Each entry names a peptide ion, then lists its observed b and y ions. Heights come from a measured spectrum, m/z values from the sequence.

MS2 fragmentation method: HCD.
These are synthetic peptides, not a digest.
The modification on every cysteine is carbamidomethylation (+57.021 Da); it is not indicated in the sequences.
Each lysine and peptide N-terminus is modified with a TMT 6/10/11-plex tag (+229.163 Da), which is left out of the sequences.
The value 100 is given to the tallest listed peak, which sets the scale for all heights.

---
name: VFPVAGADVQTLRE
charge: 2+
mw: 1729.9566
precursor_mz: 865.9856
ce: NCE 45
ions:
- {mz: 329.239, height: 100.0, annotation: "b1"}
- {mz: 476.307, height: 53.0, annotation: "b2"}
- {mz: 745.420, height: 49.0, annotation: "y6"}
- {mz: 672.428, height: 18.0, annotation: "b4"}
- {mz: 986.551, height: 14.0, annotation: "b8"}
- {mz: 1255.664, height: 10.0, annotation: "y12"}
- {mz: 304.162, height: 8.0, annotation: "y2"}
- {mz: 417.246, height: 8.0, annotation: "y3"}
- {mz: 743.465, height: 7.0, annotation: "b5"}
- {mz: 1059.543, height: 7.0, annotation: "y10"}
- {mz: 518.293, height: 6.0, annotation: "y4"}
- {mz: 573.360, height: 6.0, annotation: "b3"}
- {mz: 800.487, height: 6.0, annotation: "b6"}
- {mz: 646.352, height: 5.0, annotation: "y5"}
- {mz: 988.506, height: 4.0, annotation: "y9"}
- {mz: 860.447, height: 3.0, annotation: "y7"}
- {mz: 1158.611, height: 3.0, annotation: "y11"}
- {mz: 931.484, height: 2.0, annotation: "y8"}
- {mz: 1402.733, height: 2.0, annotation: "y13"}

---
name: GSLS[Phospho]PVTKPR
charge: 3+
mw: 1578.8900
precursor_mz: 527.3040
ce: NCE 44
ions:
- {mz: 463.803, height: 100.0, annotation: "y6++"}
- {mz: 374.224, height: 85.0, annotation: "b2"}
- {mz: 272.172, height: 74.0, annotation: "y2"}
- {mz: 175.119, height: 73.0, annotation: "y1"}
- {mz: 487.308, height: 47.0, annotation: "b3"}
- {mz: 287.192, height: 32.0, annotation: "b1"}
- {mz: 365.742, height: 32.0, annotation: "y4++"}
- {mz: 730.477, height: 31.0, annotation: "y4"}
- {mz: 926.598, height: 15.0, annotation: "y6"}
- {mz: 829.546, height: 14.0, annotation: "y5"}
- {mz: 629.430, height: 8.0, annotation: "y3"}

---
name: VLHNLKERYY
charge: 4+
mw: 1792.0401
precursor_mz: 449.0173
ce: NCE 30
ions:
- {mz: 607.840, height: 100.0, annotation: "y7++"}
- {mz: 442.323, height: 96.0, annotation: "b2"}
- {mz: 550.819, height: 41.0, annotation: "y6++"}
- {mz: 329.239, height: 34.0, annotation: "b1"}
- {mz: 290.194, height: 30.0, annotation: "b3++"}
- {mz: 494.277, height: 30.0, annotation: "y5++"}
- {mz: 347.216, height: 27.0, annotation: "b4++"}
- {mz: 451.249, height: 10.0, annotation: "y8+++"}
- {mz: 579.382, height: 9.0, annotation: "b3"}
- {mz: 676.370, height: 7.0, annotation: "y8++"}
- {mz: 388.594, height: 5.0, annotation: "b6+++"}
- {mz: 630.288, height: 5.0, annotation: "y4"}
- {mz: 403.758, height: 4.0, annotation: "b5++"}
- {mz: 501.246, height: 4.0, annotation: "y3"}
- {mz: 182.081, height: 3.0, annotation: "y1"}
- {mz: 345.145, height: 3.0, annotation: "y2"}
- {mz: 431.608, height: 3.0, annotation: "b7+++"}
- {mz: 483.642, height: 2.0, annotation: "b8+++"}
- {mz: 488.944, height: 1.0, annotation: "y9+++"}
- {mz: 732.912, height: 1.0, annotation: "y9++"}

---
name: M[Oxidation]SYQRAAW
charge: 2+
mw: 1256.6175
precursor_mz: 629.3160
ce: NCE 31
ions:
- {mz: 881.426, height: 100.0, annotation: "y7"}
- {mz: 794.394, height: 93.5, annotation: "y6"}
- {mz: 205.097, height: 60.9, annotation: "y1"}
- {mz: 527.271, height: 41.3, annotation: "b7++"}
- {mz: 456.234, height: 39.1, annotation: "b5++"}
- {mz: 627.301, height: 34.8, annotation: "b3"}
- {mz: 276.134, height: 32.6, annotation: "y2"}
- {mz: 377.206, height: 19.6, annotation: "b1"}
- {mz: 491.753, height: 19.6, annotation: "b6++"}
- {mz: 755.360, height: 19.6, annotation: "b4"}
- {mz: 631.331, height: 17.4, annotation: "y5"}
- {mz: 503.272, height: 13.0, annotation: "y4"}
- {mz: 464.238, height: 6.5, annotation: "b2"}
- {mz: 1053.535, height: 6.5, annotation: "b7"}

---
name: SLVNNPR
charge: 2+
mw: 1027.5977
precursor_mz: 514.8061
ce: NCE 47
ions:
- {mz: 430.286, height: 100.0, annotation: "b2"}
- {mz: 175.119, height: 81.2, annotation: "y1"}
- {mz: 272.172, height: 68.8, annotation: "y2"}
- {mz: 317.202, height: 63.8, annotation: "b1"}
- {mz: 643.398, height: 63.8, annotation: "b4"}
- {mz: 529.355, height: 61.2, annotation: "b3"}
- {mz: 712.410, height: 25.0, annotation: "y6"}
- {mz: 757.441, height: 21.3, annotation: "b5"}
- {mz: 500.258, height: 10.0, annotation: "y4"}
- {mz: 386.215, height: 8.8, annotation: "y3"}
- {mz: 599.326, height: 7.5, annotation: "y5"}

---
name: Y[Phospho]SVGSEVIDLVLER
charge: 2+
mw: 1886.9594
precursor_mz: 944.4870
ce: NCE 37
ions:
- {mz: 629.398, height: 100.0, annotation: "y5"}
- {mz: 175.119, height: 69.0, annotation: "y1"}
- {mz: 1259.576, height: 36.0, annotation: "b9"}
- {mz: 932.396, height: 34.0, annotation: "b6"}
- {mz: 473.200, height: 31.0, annotation: "b1"}
- {mz: 1031.465, height: 24.0, annotation: "b7"}
- {mz: 1229.674, height: 20.0, annotation: "y11"}
- {mz: 659.300, height: 17.0, annotation: "b3"}
- {mz: 716.322, height: 16.0, annotation: "b4"}
- {mz: 560.232, height: 15.0, annotation: "b2"}
- {mz: 956.578, height: 14.0, annotation: "y8"}
- {mz: 744.425, height: 13.0, annotation: "y6"}
- {mz: 304.162, height: 12.0, annotation: "y2"}
- {mz: 1415.774, height: 12.0, annotation: "y13"}
- {mz: 417.246, height: 10.0, annotation: "y3"}
- {mz: 1144.549, height: 10.0, annotation: "b8"}
- {mz: 516.314, height: 9.0, annotation: "y4"}
- {mz: 1372.660, height: 7.0, annotation: "b10"}
- {mz: 857.509, height: 6.0, annotation: "y7"}